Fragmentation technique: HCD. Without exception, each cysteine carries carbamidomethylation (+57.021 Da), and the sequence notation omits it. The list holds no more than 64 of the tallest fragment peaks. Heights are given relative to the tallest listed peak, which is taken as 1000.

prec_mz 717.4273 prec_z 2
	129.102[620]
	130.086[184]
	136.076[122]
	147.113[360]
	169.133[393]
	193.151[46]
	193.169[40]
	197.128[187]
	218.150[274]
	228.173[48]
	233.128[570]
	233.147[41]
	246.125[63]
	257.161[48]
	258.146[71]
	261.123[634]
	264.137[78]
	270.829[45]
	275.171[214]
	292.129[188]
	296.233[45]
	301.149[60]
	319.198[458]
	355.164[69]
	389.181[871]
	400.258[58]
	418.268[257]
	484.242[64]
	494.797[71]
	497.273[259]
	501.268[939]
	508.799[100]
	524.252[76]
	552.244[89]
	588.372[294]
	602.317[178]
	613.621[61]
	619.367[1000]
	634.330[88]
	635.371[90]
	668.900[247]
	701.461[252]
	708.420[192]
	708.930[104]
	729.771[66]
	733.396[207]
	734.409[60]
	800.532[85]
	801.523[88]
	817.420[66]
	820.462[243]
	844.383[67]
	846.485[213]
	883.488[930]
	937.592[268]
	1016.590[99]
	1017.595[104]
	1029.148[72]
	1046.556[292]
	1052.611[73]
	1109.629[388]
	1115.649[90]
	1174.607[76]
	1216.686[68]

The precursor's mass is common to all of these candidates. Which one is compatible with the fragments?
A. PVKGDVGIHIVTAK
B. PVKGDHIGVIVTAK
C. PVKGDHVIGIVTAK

C

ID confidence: firm
Assignments:
y1-H2O: 129.102
y1-NH3: 130.086
y1: 147.113
a2: 169.133
b2: 197.128
y2: 218.150
int. VK: 228.173
int. KGD: 301.149
y3: 319.198
y4-H2O: 400.258
y4: 418.268
b5: 497.273
b10(2+): 508.799
y6: 588.372
y12(2+): 619.367
b6: 634.330
b13-H2O(2+): 635.371
y13(2+): 668.900
y7: 701.461
prec-H2O(2+): 708.420
b7: 733.396
y8: 800.532
b8: 846.485
y9: 937.592
b10: 1016.590
b10 M+1: 1017.595
y10: 1052.611
y11: 1109.629
b11: 1115.649